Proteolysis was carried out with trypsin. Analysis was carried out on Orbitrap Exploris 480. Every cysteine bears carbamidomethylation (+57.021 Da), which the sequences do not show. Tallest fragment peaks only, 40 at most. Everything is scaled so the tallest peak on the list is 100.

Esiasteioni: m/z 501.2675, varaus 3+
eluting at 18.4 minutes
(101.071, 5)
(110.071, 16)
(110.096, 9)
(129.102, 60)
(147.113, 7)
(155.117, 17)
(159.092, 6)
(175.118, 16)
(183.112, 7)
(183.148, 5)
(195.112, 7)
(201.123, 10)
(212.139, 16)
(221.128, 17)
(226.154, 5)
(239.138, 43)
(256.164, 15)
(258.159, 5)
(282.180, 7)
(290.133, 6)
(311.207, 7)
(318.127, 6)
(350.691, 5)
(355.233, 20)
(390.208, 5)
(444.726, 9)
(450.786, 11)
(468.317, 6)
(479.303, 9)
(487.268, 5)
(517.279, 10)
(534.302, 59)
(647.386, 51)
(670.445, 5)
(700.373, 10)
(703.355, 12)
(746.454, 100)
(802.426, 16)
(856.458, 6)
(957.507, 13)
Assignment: KMWVTGVVT[Dehydrated]QGASR (confidence 35%)
Neutral mass: 1500.781 Da
Annotated peaks:
y1 175.118
b7 802.426
y10 957.507
b6 703.355
y7 700.373
immonium W 159.092
y9 856.458
y4 390.208
immonium Q 101.071
y7++ 350.691